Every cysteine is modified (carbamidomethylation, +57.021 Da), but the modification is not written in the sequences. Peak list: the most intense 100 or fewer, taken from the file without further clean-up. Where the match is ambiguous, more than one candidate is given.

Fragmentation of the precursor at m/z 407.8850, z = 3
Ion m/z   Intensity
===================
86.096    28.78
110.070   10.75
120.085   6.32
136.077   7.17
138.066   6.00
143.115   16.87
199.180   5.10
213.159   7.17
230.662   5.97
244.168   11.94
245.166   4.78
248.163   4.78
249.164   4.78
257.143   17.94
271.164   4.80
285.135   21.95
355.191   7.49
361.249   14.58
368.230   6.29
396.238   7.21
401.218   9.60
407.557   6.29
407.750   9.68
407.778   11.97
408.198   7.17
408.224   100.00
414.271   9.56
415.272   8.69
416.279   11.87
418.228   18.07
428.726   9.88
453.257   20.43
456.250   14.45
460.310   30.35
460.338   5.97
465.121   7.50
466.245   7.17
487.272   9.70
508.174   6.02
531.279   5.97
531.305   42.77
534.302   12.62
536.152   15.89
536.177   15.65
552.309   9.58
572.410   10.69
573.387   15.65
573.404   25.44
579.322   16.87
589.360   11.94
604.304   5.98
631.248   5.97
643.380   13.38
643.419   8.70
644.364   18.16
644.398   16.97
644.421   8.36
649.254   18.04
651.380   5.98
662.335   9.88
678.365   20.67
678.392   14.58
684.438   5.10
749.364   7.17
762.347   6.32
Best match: CCSGAIIVLTK
Reliability: 99%
Competing matches: n/a
Modifications: only the fixed ones
Chemical formula: C51H92N14O16S2
Calculated mass: 1220.6257 Da
Mass error: +6.1 ppm
Intensity explained: 24%
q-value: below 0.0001
From protein: Pyruvate kinase PKM (PKM, P14618)
Position in protein: 423-433
Species: Homo sapiens
Precursor neutral mass: 1220.633 Da
Peak annotations:
y10++ 531.305
y4+ 460.310
imm(L/I) 86.096
y5+ 573.404
b6+ 649.254
b5+ 536.152
y3+ 361.249
b4+ 465.121
b7+ 762.347
y4++ 230.662
b6-H2O+ 631.248
y2+ 248.163

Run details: Taxonomy: Homo sapiens. Raw data were re-searched with three search engines and a combined score under target-decoy FDR control. Runs are repeated analyses of the same fibroblast line, with no experimental groups. Enzyme used for proteolysis: trypsin. The data come from TripleTOF 5600.